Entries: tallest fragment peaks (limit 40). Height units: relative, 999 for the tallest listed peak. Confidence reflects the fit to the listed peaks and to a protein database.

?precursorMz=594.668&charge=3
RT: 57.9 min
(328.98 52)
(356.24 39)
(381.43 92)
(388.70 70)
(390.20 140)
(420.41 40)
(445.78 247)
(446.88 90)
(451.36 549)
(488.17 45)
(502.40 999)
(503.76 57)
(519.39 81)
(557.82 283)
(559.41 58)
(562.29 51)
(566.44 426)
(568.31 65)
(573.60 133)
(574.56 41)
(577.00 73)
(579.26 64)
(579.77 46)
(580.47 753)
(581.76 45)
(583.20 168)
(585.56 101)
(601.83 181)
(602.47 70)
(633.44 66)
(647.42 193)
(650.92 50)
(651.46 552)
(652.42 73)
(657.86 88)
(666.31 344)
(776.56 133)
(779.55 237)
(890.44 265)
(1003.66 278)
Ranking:
1) (+304.21)-DVQENLQAEK(+304.21) (99%)
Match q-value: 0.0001
Protein: Rod cGMP-specific 3',5'-cyclic phosphodiesterase subunit alpha (Pde6a, P27664)
Residues: 67-76
Protein's organism: Mus musculus
Stretches of unproven order: none
Explained peaks: 451.36 is y1, 580.47 is y2, 651.46 is y3, 779.55 is y4, 503.76 is y6^2+, 568.31 is y7^2+, 420.41 is b1, 519.39 is b2, 647.42 is b3, 776.56 is b4, 890.44 is b5, 445.78 is b5^2+, 1003.66 is b6, 502.40 is b6^2+, 566.44 is b7^2+, 601.83 is b8^2+, 666.31 is b9^2+, 633.44 is y3-H2O, 559.41 is y7-H2O^2+, 652.42 is y3 M+1

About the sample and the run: Species: Mus musculus. Conditions of this sample: material: retina; mixed conditions: nine mouse strains at 4, 12 and 18 months, both sexes, plus pooled carrier channel. Enzyme used for proteolysis: trypsin. Tandem mass spectra were obtained on Orbitrap Eclipse by means of CID fragmentation. The fragment scans are low resolution (about ±0.5 m/z).